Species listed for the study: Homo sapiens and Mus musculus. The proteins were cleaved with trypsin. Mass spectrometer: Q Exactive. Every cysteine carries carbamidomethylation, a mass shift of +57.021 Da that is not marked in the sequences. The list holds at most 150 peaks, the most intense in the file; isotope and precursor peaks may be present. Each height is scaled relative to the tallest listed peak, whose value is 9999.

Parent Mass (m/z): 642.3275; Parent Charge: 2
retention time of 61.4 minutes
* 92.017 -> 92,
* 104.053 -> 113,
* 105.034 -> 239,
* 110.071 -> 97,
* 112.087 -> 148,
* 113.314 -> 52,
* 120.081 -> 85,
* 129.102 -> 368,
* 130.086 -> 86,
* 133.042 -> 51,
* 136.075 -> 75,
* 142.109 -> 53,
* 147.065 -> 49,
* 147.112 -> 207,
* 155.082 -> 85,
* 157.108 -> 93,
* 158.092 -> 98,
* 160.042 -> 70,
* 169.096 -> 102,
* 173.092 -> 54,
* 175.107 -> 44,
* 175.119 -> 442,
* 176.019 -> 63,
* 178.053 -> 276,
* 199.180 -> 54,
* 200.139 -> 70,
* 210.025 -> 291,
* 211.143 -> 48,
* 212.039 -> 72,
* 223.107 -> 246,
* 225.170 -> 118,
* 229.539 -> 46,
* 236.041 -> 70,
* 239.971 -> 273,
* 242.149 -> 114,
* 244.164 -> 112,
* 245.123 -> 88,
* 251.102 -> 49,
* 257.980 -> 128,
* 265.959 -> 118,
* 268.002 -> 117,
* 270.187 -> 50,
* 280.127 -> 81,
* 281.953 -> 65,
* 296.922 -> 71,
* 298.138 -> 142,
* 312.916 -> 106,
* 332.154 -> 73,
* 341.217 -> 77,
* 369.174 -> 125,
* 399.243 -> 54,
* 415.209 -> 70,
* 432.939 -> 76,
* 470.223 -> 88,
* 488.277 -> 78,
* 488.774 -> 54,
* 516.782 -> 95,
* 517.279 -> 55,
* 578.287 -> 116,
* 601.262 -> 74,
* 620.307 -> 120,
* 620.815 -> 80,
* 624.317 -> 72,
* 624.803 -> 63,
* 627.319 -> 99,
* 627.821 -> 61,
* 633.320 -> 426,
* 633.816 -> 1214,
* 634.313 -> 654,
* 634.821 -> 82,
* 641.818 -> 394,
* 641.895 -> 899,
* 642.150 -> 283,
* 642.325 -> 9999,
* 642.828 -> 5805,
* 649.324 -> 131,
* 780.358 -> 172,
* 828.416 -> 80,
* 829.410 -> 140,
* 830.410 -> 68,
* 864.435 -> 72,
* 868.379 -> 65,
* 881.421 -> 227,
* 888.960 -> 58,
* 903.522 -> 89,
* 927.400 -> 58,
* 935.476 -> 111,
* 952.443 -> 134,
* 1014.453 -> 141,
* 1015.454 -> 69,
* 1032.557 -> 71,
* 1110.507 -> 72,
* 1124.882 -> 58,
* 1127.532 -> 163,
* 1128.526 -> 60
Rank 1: RLFSGATMASSR (near certain)
Modifications: none; Molecular formula: C53H90N18O17S; Monoisotopic mass: 1282.6452 Da; Precursor mass error: -3.7 ppm; Explained intensity: 70%; Bond coverage: 6 of 11; From protein: Mitochondrial dicarboxylate carrier (SLC25A10, Q9UBX3); Residues: 159-170; Protein's organism: Homo sapiens; Observed mass: 1282.640 Da; Residues the ladder does not order: F3-S4, G5-M8
Peak assignments: 175.119 y1+, 780.358 y8+, 1014.453 y10+, 1127.532 y11+, 270.187 b2+, 864.435 b8+, 935.476 b9+, 157.108 y1-H2O+, 158.092 y1-NH3+, 245.123 y2-NH3+, 332.154 y3-NH3+, 1110.507 y11-NH3+, 399.243 b3-H2O+, 633.320 precursor-H2O++, 633.816 precursor-NH3++, 642.325 precursor++, 104.053 immonium M, 112.087 immonium R-NH3, 120.081 immonium F, 634.313 precursor-NH3++ isotope, 642.828 precursor++ isotope, 1015.454 y10+ isotope, 1128.526 y11+ isotope